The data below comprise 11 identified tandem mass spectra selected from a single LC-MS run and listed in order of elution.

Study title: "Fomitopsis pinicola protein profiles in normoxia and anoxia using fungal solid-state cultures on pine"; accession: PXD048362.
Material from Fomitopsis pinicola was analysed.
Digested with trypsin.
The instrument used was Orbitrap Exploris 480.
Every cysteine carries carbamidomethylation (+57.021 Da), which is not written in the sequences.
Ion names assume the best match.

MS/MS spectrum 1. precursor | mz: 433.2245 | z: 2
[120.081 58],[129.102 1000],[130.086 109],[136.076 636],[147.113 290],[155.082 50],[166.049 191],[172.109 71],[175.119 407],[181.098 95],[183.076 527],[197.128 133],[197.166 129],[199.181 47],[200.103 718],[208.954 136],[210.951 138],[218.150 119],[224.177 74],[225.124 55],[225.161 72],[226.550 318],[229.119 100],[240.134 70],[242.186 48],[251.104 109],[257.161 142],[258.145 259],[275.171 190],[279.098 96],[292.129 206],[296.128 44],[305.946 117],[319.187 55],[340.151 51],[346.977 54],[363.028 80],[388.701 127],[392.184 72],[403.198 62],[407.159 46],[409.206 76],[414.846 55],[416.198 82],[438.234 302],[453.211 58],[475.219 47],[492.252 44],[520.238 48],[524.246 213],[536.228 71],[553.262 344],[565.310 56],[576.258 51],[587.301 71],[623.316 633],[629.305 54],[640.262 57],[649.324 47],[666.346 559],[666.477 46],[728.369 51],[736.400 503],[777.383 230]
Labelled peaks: {"y1 +K": 147.113, "y2 +Q": 275.171, "y3 +Y": 438.234, "y4 +D": 553.262, "y5 +I": 666.346, "b2 +AQ": 200.103, "y1-H2O": 129.102, "y1-NH3": 130.086, "y2-H2O": 257.161, "y2-NH3": 258.145, "y5-NH3": 649.324, "y6-NH3": 777.383, "y6-H2O++": 388.701, "b2-NH3": 183.076, "a2": 172.109, "int ID": 229.119, "int DY-CO": 251.104, "int DY": 279.098, "int YQ": 292.129, "int IDY": 392.184, "int DYQ": 407.159, "int QIDY": 520.238, "immonium Y": 136.076}
Rank 1: AQIDYQK
Certainty: very high
Intensity explained: 57%
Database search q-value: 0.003

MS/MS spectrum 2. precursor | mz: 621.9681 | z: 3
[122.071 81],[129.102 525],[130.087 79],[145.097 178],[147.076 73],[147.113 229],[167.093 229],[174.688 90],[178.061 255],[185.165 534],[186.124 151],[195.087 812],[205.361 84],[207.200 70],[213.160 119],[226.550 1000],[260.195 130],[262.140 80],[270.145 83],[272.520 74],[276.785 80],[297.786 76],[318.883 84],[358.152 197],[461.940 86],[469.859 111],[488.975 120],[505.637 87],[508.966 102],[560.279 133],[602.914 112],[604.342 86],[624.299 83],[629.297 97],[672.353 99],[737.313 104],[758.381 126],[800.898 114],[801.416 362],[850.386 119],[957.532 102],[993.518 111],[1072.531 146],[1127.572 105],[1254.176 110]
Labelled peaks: {"y1 +K": 147.113, "y2 +D": 262.140, "y6": 737.313, "y7 +I": 850.386, "b2 +GH": 195.087, "b3 +Y": 358.152, "b6 +TIG": 629.297, "b10": 1127.572, "y1-H2O": 129.102, "y1-NH3": 130.087, "a2": 167.093}
Rank 1: GHYTIGKEQIDNVM(ox)DK
Certainty: high
Intensity explained: 33%
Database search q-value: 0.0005

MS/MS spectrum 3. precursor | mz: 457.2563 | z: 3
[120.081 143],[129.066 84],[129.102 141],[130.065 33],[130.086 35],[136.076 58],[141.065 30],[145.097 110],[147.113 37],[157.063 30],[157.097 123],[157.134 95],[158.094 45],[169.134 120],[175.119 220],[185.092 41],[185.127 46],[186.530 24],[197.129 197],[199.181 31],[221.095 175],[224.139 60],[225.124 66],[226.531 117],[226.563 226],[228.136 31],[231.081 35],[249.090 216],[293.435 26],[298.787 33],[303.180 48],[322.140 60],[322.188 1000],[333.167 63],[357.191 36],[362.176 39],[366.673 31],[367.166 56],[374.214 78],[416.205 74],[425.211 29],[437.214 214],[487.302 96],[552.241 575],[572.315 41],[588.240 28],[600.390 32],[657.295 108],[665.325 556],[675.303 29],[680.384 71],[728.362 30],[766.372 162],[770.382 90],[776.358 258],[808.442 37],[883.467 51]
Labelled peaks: {"y1 +R": 175.119, "y3 +GA": 303.180, "y4 +A": 374.214, "y5 +L": 487.302, "y6 +L": 600.390, "b5": 657.295, "b6 +L": 770.382, "b7 +L": 883.467, "y1-NH3": 158.094, "y4-NH3": 357.191}
Rank 1: QRQEDLLLAGAR
Certainty: high
Intensity explained: 12%
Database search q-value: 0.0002

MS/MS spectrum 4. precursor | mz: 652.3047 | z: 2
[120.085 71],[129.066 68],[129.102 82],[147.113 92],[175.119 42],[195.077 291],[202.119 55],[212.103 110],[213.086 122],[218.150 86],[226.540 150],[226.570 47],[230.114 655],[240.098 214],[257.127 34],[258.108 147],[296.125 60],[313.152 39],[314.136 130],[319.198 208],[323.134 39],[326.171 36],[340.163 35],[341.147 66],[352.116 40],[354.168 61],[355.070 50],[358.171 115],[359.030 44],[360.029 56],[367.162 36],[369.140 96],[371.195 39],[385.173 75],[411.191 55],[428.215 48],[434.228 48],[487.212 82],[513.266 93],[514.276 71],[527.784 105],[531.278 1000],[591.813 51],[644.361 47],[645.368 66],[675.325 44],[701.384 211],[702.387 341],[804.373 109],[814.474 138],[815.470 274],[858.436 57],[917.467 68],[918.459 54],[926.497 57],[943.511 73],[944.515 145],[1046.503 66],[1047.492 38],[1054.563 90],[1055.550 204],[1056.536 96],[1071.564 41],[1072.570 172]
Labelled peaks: {"y1 +R": 175.119, "y5": 675.325, "y6 +E": 804.373, "y7 +I": 917.467, "y8 +E": 1046.503, "b2 +EQ": 258.108, "b2-H2O": 240.098, "b3-H2O": 369.140, "a2": 230.114}
Rank 1: EQEIEEEIER
Certainty: very high
Intensity explained: 19%
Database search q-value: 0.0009
Likely interfering peptide: TQQELGIPDTAK/2 at m/z 650.84, with y1 147.113, y2 218.150, y3 319.198, b3 358.171, y4 434.228, b4 487.212, y5 531.278, y6 644.361, y7 701.384, y9 943.511, y10 1071.564

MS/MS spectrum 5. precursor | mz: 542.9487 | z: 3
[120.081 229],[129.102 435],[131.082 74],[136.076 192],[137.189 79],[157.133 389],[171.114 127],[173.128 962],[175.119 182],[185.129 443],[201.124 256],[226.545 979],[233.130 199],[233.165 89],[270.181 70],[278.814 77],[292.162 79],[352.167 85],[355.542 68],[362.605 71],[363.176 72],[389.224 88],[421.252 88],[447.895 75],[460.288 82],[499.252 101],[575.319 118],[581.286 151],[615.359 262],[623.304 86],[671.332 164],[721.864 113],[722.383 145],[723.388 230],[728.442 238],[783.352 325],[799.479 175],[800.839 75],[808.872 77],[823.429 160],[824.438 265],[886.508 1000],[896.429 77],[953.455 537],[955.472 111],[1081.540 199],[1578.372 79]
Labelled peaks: {"y1 +R": 175.119, "y3 +FV": 421.252, "y4 +C": 581.286, "y6 +SD": 783.352, "y7 +I": 896.429, "y8 +G": 953.455, "y9 +K": 1081.540, "y11++ +PY": 671.332, "y11+++": 447.895, "y12++ +T": 721.864, "b2 +LA": 185.129, "a2": 157.133, "immonium F": 120.081, "immonium Y": 136.076}
Rank 1: LATPYKGISDCFVR
Certainty: very high
Intensity explained: 31%
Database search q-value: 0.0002
Likely interfering peptide: SISALNVNLR/2 at m/z 543.82, with b2 201.124, y5 615.359, y6 728.442, y7 799.479, y8 886.508

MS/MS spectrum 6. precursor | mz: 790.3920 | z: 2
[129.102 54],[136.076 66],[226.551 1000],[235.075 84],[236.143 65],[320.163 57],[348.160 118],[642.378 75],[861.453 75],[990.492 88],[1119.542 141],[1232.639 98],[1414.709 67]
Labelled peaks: {"y7": 861.453, "y8 +E": 990.492, "y9 +E": 1119.542, "y10 +I": 1232.639, "b2 +M(ox)S": 235.075, "b3 +L": 348.160, "y12-H2O": 1414.709, "a3": 320.163, "immonium Y": 136.076}
Rank 1: M(ox)SLIEEGYPQQIR
Certainty: high
Intensity explained: 40%
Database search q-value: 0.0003

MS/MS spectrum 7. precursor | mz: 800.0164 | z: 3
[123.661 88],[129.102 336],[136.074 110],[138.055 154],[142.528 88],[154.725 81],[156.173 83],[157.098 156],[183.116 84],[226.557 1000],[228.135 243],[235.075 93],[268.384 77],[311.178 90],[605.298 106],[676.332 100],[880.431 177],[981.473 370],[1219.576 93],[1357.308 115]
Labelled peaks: {"y5": 605.298, "y6 +A": 676.332, "y8 +GF": 880.431, "y9 +T": 981.473, "b2 +GV": 157.098, "b3 +A": 228.135, "a2": 129.102, "int M(ox)S": 235.075, "immonium Y": 136.074}
Rank 1: GVAM(ox)SM(ox)YNTDDSITGFAHSSFK
Certainty: high
Intensity explained: 46%
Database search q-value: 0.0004

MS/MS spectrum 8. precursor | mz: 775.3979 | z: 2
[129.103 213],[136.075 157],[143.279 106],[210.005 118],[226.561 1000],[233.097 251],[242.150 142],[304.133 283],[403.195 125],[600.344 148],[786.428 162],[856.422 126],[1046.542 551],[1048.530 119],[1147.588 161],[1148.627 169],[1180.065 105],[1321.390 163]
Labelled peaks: {"y6": 786.428, "y8 +PY": 1046.542, "y9 +T": 1147.588, "b2 +TM": 233.097, "b3 +A": 304.133, "b4 +V": 403.195, "int IQ": 242.150, "immonium Y": 136.075}
Rank 1: TMAVTPYPIQCLR
Certainty: high
Intensity explained: 45%
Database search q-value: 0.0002

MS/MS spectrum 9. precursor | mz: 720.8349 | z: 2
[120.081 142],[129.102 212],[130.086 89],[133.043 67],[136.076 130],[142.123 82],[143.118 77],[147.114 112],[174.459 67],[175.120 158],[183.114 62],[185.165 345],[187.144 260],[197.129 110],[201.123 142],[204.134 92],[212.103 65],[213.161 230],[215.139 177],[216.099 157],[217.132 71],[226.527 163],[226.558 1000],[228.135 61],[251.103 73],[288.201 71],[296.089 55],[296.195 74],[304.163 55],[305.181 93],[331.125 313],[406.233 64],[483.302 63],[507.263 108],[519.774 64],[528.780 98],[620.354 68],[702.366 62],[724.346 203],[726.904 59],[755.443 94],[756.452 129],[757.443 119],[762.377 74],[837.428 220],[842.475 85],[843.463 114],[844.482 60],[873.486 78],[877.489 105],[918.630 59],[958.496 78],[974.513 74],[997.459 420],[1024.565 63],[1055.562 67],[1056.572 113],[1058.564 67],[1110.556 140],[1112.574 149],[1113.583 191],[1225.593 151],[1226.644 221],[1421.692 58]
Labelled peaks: {"y1 +R": 175.120, "y2 +E": 304.163, "y5 +CFI": 724.346, "y6 +L": 837.428, "y7 +C": 997.459, "y8 +L": 1110.556, "y9 +D": 1225.593, "b2 +TN": 216.099, "b3 +D": 331.125, "immonium F": 120.081, "immonium C(cam)": 133.043}
Rank 1: TNDLCLCFIER
Certainty: very high
Intensity explained: 24%
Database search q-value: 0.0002

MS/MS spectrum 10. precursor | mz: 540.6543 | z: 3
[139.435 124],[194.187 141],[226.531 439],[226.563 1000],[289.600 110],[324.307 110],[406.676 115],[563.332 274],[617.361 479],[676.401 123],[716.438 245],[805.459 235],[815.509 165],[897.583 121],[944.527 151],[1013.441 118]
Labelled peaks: {"y5": 617.361, "y6 +V": 716.438, "y7 +V": 815.509, "y8 +E": 944.527, "b5": 563.332, "b6 +I": 676.401, "b7 +E": 805.459}
Rank 1: LHAQLIEVVSELLR
Certainty: high
Intensity explained: 42%
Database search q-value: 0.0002

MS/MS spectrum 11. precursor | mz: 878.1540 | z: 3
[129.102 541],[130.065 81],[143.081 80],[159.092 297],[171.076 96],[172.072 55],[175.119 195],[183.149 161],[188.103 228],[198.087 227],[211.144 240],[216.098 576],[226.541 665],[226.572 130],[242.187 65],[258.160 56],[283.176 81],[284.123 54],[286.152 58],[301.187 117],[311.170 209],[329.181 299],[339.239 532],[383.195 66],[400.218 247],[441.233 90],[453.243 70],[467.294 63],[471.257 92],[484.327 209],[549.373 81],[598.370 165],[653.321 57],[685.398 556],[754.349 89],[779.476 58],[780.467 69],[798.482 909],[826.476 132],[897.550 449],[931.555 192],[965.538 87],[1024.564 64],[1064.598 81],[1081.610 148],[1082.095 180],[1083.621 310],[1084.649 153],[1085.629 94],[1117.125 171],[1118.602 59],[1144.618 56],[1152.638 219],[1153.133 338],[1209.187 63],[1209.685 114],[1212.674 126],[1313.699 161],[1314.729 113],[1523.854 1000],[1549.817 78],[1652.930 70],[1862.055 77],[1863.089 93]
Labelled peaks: {"y1 +R": 175.119, "y4 +PLV": 484.327, "y5 +N": 598.370, "y6 +S": 685.398, "y7 +L": 798.482, "y8 +V": 897.550, "y9 +W": 1083.621, "y10 +E": 1212.674, "y11 +T": 1313.699, "y13 +PL": 1523.854, "y14++ +K": 826.476, "y16 +PL": 1862.055, "y16++": 931.555, "y18++ +GE": 1024.564, "y19++ +N": 1081.610, "y20++ +A": 1117.125, "y21++ +A": 1152.638, "y22++ +L": 1209.187, "b2 +NT": 216.098, "b3 +L": 329.181, "b4 +A": 400.218, "b5 +A": 471.257, "b15": 1549.817, "y4-NH3": 467.294, "y7-H2O": 780.467, "b2-H2O": 198.087, "b3-H2O": 311.170, "b4-NH3": 383.195, "b5-H2O": 453.243, "b8-NH3": 754.349, "b18-H2O++": 965.538, "a2": 188.103, "a3": 301.187, "int AA": 143.081, "int NG": 172.072, "int PL-CO": 183.149, "int PL": 211.144, "int LK": 242.187, "int GEP": 284.123, "int PLK": 339.239, "int PLTE": 441.233, "int PLKPL": 549.373, "immonium W": 159.092, "y21++ isotope": 1153.133, "y22++ isotope": 1209.685}
Rank 1: NTLAANGEPLKPLTEWVLSNPLVR
Certainty: very high
Intensity explained: 78%
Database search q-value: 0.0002